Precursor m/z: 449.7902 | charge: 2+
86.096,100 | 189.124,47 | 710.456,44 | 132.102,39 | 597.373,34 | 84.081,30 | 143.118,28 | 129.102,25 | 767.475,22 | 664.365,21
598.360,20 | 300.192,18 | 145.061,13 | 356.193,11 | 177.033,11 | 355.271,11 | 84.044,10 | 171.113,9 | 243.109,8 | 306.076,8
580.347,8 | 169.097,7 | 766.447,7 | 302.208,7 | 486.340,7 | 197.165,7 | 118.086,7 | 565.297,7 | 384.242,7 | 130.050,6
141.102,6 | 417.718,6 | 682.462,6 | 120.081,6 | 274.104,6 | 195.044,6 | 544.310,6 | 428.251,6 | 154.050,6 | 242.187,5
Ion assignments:
* 132.10 = y1 +L
* 189.12 = y2 +G
* 302.21 = y3 +I
* 544.31 = y6 +GGQ
* 242.19 = b2 +KL
* 355.27 = b3 +L
* 597.37 = b6 +GGQ
* 710.46 = b7 +I
* 767.48 = b8 +G
* 384.24 = b8^2
* 171.11 = y2-18
* 580.35 = b6-17
* 682.46 = a7
* 243.11 = int GGQ
* 356.19 = int LGGQ
* 84.04 = imm Q-17
* 84.08 = imm K-17
* 86.10 = imm L/I
Call: KLLGGQIGL, medium, 80%; else KLLQNIGI, very low, 20%
The fragments do not clearly separate these candidates.
Observed mass: 897.566 Da

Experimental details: Sample organism: Homo sapiens. Sample conditions: run type: fraction series; strain: SK-N-MC expressing HLA-A*02:01; material: cells; health: Ewing sarcoma; treatment: interferon gamma; dose: 100 IU/mL; time: 24 h; extract: HLA class I peptides (bb7.2 immunoprecipitation); fraction: 1. Which protease was used? None; the peptides were measured undigested. Spectra were recorded on Orbitrap Fusion using HCD fragmentation.